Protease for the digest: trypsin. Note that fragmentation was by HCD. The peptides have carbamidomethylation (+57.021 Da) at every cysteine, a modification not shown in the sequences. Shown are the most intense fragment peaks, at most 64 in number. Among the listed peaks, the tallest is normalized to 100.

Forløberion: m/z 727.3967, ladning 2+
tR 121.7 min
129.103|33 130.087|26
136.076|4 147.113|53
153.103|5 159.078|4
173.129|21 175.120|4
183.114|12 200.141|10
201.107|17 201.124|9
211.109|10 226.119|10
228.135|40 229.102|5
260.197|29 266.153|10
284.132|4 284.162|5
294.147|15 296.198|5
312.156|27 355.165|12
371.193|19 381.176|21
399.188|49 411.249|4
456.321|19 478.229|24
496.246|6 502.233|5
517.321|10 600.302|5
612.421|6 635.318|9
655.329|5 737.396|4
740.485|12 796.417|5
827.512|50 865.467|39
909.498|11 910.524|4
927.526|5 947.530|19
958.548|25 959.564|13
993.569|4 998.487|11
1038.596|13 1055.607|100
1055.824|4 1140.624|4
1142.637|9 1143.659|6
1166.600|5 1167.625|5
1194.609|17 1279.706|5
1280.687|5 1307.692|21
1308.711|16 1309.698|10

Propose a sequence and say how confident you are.
[Gln->pyro-Glu]-QSLSPMSQRPVLK (0.99)

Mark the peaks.
y1 = 147.113 | y2 = 260.197 | y4 = 456.321 | y5 = 612.421 | y6 = 740.485 | y7 = 827.512 | y8 = 958.548 | y9 = 1055.607 | y10 = 1142.637 | b3 = 312.156 | b4 = 399.188 | b5 = 496.246 | b9 = 998.487 | b11 = 1194.609 | b12 = 1307.692 | y1-H2O = 129.103 | y1-NH3 = 130.087 | y9-NH3 = 1038.596 | b3-H2O = 294.147 | b4-H2O = 381.176 | b5-H2O = 478.229 | a3 = 284.162 | a4 = 371.193 | a11 = 1166.600 | int SL-CO = 173.129 | int SL-H2O = 183.114 | int PM-CO = 201.107 | int SL = 201.124 | int PM = 229.102

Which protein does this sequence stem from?
Protein diaphanous homolog 3 (DIAPH3, Q9NSV4), residues 1090 to 1102.

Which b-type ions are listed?
b3, b4, b5, b9, b11 and b12.